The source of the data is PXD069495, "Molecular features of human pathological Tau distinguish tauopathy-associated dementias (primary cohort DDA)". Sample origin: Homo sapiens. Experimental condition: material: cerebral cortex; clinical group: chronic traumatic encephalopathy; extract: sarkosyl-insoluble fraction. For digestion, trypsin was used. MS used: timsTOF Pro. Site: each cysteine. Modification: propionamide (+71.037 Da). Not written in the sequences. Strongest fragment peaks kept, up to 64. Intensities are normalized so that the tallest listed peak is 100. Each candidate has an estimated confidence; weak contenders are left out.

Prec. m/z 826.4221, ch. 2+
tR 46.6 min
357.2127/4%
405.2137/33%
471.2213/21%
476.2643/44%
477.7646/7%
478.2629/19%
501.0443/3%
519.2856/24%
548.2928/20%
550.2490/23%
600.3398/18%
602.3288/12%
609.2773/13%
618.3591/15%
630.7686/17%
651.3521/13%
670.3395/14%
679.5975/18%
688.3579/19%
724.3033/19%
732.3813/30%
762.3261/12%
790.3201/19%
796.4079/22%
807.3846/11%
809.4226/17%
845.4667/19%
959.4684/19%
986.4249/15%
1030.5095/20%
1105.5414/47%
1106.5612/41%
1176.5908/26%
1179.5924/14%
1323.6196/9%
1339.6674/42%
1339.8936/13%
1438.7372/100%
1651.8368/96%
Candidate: AAAVYAMEINVEKDK
Match probability: 99%
Modifications: none
Precursor error: +0.6 ppm
Explained intensity: 41%
Bonds covered: 8 of 14
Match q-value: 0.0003
From protein: Isoform 6 of PALM2-AKAP2 fusion protein (PALM2AKAP2, Q9Y2D5-8)
Protein's organism: Homo sapiens
Order not fixed by the main ion series: M7-E8, E12-K15
Peak identities: 405.2137: AAVY internal, 519.2856: y4, 600.3398: y5-H2O, 618.3591: y5, 670.3395: y11++, 732.3813: y6, 807.3846: b8, 845.4667: y7, 1105.5414: y9, 1176.5908: y10, 1339.6674: y11, 1438.7372: y12